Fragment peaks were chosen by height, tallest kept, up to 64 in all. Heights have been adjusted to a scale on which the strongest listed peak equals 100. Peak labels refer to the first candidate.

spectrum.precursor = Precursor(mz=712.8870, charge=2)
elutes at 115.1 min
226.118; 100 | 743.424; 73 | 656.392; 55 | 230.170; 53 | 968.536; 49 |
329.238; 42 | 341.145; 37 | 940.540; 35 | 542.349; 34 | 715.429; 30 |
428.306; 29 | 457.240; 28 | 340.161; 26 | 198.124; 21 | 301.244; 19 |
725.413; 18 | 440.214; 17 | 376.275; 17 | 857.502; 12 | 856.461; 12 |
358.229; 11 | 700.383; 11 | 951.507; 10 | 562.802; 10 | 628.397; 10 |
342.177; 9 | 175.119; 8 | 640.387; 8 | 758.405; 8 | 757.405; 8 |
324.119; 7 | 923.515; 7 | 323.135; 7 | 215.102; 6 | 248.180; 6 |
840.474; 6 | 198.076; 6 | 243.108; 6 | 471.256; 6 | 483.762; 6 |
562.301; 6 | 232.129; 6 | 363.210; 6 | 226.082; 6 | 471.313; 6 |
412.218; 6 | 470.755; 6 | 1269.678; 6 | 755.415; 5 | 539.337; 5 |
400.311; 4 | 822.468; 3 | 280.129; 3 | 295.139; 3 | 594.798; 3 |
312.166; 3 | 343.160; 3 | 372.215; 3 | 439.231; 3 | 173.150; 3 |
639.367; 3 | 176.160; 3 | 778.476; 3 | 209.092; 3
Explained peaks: 232.129 (y2) | 457.240 (y4) | 329.238 (b1) | 428.306 (b2) | 542.349 (b3) | 656.392 (b4) | 743.424 (b5) | 840.474 (b6) | 968.536 (b7) | 215.102 (y2-NH3) | 342.177 (y3-H2O) | 343.160 (y3-NH3) | 439.231 (y4-H2O) | 440.214 (y4-NH3) | 639.367 (b4-NH3) | 725.413 (b5-H2O) | 822.468 (b6-H2O) | 951.507 (b7-NH3) | 301.244 (a1) | 400.311 (a2) | 628.397 (a4) | 715.429 (a5) | 940.540 (a7) | 198.124 (internal PQ-CO) | 226.118 (internal PQ) | 243.108 (internal QN) | 340.161 (internal PQN) | 230.170 (intact tag)
Top hit: [TMT6plex]-VVNNSPQPQNV (prob. 0.99)
Mods: a TMT 6/10/11-plex tag on the N-terminus; Chemical formula: C58[13C]4H102N17[15N]O20; Error: -2.0 ppm; Intensity explained: 73%; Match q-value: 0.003; Protein: Inter-alpha-trypsin inhibitor heavy chain H2 (ITIH2, P19823); Taxon: Homo sapiens; Precursor neutral mass: 1423.759 Da; Stretches of unproven order: P8-Q9, N10-V11

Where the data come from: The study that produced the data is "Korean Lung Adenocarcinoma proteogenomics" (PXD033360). This one is from Homo sapiens. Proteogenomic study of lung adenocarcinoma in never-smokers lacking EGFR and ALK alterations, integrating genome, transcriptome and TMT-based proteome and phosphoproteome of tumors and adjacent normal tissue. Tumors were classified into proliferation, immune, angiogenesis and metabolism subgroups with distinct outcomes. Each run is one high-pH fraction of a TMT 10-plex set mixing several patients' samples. Proteins were proteolysed with trypsin. MS2 spectra: HCD, acquired on Q Exactive.